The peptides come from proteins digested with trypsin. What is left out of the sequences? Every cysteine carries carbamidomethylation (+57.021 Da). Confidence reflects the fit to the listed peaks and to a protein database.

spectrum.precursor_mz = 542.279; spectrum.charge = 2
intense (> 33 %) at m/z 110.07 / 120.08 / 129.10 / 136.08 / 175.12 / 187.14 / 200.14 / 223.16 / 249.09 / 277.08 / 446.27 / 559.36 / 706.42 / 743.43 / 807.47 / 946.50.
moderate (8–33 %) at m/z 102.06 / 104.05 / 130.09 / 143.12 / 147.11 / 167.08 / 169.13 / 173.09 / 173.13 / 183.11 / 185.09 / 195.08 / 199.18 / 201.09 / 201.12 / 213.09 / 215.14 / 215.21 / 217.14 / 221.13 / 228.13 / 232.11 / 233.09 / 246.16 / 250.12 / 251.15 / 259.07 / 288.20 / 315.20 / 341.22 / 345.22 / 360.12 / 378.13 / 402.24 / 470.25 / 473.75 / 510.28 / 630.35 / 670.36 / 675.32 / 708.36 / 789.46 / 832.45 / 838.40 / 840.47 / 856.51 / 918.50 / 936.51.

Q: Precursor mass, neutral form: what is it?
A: Multiplying (m/z − 1.00728) by 2 gives a neutral mass of 1082.543 Da.

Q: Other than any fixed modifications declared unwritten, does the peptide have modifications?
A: Yes, namely oxidation on M1.

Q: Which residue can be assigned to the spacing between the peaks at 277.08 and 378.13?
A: With a residue mass of 101.05, threonine (T) matches the gap of 101.05.

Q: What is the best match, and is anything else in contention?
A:
* M(+15.99)ETFLTVAR (confidence 0.99)

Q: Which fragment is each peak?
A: {"807.47": "y7", "706.42": "y6", "559.36": "y5", "446.27": "y4", "120.08": "immonium F", "175.12": "y1", "277.08": "b2", "187.14": "internal LT-CO", "249.09": "a2", "259.07": "b2-H2O", "201.12": "internal TV", "936.51": "y8", "213.09": "b2-CH4SO", "378.13": "b3", "173.13": "internal TV-CO", "510.28": "p-CH4SO 2+", "345.22": "y3", "246.16": "y2", "789.46": "y7-H2O", "360.12": "b3-H2O", "183.11": "internal TV-H2O", "838.40": "b7", "102.06": "immonium E", "215.14": "internal LT", "104.05": "immonium M", "918.50": "y8-H2O"}

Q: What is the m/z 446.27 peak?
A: What appears at m/z 446.27 is y4, namely the last 4 residues (TVAR), charge 1+.

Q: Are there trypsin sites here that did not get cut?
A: No.